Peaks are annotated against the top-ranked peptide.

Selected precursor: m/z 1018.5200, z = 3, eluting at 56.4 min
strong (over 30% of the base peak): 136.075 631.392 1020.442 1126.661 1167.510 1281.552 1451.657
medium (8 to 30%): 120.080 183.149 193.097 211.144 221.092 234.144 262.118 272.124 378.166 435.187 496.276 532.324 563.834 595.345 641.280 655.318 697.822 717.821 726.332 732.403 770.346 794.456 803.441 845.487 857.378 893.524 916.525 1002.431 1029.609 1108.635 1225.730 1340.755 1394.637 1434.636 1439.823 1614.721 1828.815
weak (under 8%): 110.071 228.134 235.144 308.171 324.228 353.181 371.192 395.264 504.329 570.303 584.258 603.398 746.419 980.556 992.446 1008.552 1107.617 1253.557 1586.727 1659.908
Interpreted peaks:
y_2 +SK	234.144
y_4 +YV	496.276
y_5 +V	595.345
y_6 +H	732.403
y_7 +A	803.441
y_8 +L	916.525
y_9 +L	1029.609
y_10 +P	1126.661
y_10++	563.834
y_11 +V	1225.730
y_12 +D	1340.755
y_13 +V	1439.823
y_15 +GY	1659.908
b_3 +[Delta:H(2)C(2)]-SGT	272.124
b_4 +V	371.192
b_6 +FH	655.318
b_7 +D	770.346
b_8 +S	857.378
b_9 +Y	1020.442
b_10 +F	1167.510
b_10++	584.258
b_11 +N	1281.552
b_11++	641.280
b_12 +L	1394.637
b_12++	697.822
b_13 +G	1451.657
b_13++	726.332
b_14 +Y	1614.721
b_16 +VD	1828.815
y_18-H2O++	1008.552
b_4-H2O	353.181
b_9-H2O	1002.431
b_13-NH3	1434.636
b_13-NH3++	717.821
a_9	992.446
a_11	1253.557
a_14	1586.727
int. PL-CO	183.149
int. GY-CO	193.097
int. PL	211.144
int. GY	221.092
int. NL	228.134
int. FN	262.118
int. AHV	308.171
int. PLL	324.228
int. YVD	378.166
int. PLLA	395.264
int. GYVD	435.187
int. PLLAH	532.324
int. PLLAHV	631.392
immonium H	110.071
immonium F	120.080
immonium Y	136.075
Matches:
1. [Delta:H(2)C(2)]-SGTVFHDSYFNLGYVDVPLLAHVYVSK (likely, 65%)
2. none of these (unlikely, 35%)

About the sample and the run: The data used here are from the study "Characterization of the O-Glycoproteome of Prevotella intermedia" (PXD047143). Species: Prevotella intermedia ATCC 25611 = DSM 20706. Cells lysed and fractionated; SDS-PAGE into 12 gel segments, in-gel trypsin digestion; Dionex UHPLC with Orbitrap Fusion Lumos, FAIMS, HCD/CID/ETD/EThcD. Recorded for this sample: strain: ATCC 25611. The digesting enzyme was trypsin. The instrument used was Orbitrap Fusion Lumos.